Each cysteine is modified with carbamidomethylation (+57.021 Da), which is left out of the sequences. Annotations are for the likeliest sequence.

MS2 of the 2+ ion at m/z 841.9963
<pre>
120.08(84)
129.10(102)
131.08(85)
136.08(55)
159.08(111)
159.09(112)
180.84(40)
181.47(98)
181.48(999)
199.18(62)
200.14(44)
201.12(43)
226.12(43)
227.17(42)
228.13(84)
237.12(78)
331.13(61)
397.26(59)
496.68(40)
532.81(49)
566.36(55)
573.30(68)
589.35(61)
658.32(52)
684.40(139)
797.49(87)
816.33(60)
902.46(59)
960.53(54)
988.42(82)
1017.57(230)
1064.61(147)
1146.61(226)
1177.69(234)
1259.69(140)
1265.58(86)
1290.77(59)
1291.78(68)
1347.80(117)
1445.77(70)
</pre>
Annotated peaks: 237.12: y2+ +AF | 566.36: b5+ | 1064.61: b10+ | 532.81: b10++ | 1177.69: b11+ +L | 589.35: b11++ | 1290.77: b12+ +I | 1347.80: b13+ +G | 228.13: int. GVA | 120.08: immonium F | 1291.78: b12+ 13C
Best match: KPNLILNVDGLIGVAF
Chance of being right: 90%
Modifications: none
Theoretical neutral mass: 1681.9767 Da
Mass error: +0.8 ppm
Share of listed intensity explained: 24%
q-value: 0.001
Source protein: ATP-citrate synthase (ACLY, P53396)
Location: 1018-1033

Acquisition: The sample analysed here came from Homo sapiens. Experimental condition: strain: HEK293T; material: cells; genotype: overexpression of FLAG-tagged LARS; extract: anti-FLAG affinity purification, in-gel digest of LARS band. The protease used was trypsin. Analysis was carried out on Orbitrap Eclipse.